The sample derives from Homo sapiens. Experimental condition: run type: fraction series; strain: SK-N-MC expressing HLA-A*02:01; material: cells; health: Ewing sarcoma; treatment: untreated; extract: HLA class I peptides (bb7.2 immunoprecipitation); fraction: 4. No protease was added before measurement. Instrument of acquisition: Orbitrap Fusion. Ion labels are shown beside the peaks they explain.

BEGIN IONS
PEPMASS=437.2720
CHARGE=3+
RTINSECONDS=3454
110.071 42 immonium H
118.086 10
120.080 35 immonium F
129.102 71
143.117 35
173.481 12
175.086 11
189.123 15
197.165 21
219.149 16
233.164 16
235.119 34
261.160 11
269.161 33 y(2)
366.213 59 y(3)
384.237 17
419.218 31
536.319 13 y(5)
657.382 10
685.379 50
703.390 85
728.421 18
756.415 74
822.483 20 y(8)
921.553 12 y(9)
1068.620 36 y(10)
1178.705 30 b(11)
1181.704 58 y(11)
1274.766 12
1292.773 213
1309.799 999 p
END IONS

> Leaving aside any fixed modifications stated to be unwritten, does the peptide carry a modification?
None to report.

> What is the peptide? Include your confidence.
KIFVGTKGIPHL (99%)

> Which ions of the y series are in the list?
y2, y3, y5, y8, y9, y10 and y11.

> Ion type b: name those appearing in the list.
b11.

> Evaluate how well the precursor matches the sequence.
Error in ppm: +1.8 (calculated m/z 437.2712).

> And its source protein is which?
Small ribosomal subunit protein eS4, X isoform (RPS4X, P62701), residues 128 to 139.